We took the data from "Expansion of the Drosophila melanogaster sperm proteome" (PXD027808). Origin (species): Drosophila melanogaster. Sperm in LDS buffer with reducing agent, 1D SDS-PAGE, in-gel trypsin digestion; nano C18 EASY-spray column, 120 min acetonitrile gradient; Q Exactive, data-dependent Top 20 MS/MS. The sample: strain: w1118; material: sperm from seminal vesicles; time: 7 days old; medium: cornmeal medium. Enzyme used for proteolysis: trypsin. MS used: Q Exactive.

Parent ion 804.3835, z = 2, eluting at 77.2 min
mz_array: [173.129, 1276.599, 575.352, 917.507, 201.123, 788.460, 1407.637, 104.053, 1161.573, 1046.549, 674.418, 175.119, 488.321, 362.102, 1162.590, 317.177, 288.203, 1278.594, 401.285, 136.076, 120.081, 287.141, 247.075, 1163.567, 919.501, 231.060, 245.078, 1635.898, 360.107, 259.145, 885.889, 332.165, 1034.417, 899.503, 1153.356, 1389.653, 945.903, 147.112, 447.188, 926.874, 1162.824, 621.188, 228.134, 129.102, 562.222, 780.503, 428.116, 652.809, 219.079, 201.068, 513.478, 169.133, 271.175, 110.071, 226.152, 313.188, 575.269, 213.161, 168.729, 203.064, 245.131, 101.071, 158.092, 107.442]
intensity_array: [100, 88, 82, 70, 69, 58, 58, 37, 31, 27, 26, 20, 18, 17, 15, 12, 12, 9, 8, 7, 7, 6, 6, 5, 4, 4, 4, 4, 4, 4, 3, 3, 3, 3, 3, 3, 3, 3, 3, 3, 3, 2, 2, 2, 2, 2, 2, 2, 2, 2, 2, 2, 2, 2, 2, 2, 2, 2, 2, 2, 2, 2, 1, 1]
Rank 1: SLMDDEENVSSLLR
Probability correct: 0.99
Elemental formula: C65H110N18O27S
Monoisotopic mass: 1606.7509 Da
Intensity explained: 86%
Cleavages seen: 12 of 13
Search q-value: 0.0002
Taxon: Drosophila melanogaster
Measured neutral mass: 1606.752 Da
Residues whose order the peaks leave open: S1-L2
Fragment annotation: y1 +R 175.119 | y2 +L 288.203 | y3 +L 401.285 | y4 +S 488.321 | y5 +S 575.352 | y6 +V 674.418 | y7 +N 788.460 | y8 +E 917.507 | y9 +E 1046.549 | y10 +D 1161.573 | y11 +D 1276.599 | y12 +M 1407.637 | b2 +SL 201.123 | b3 +M 332.165 | b4 +D 447.188 | b5 +D 562.222 | y1-NH3 158.092 | y2-NH3 271.175 | y8-H2O 899.503 | y12-H2O 1389.653 | a2 173.129 | internal DD-CO 203.064 | internal MD-CO 219.079 | internal DD 231.060 | internal DE 245.078 | internal LM 245.131 | internal MD 247.075 | internal DDE 360.107 | internal MDD 362.102 | immonium M 104.053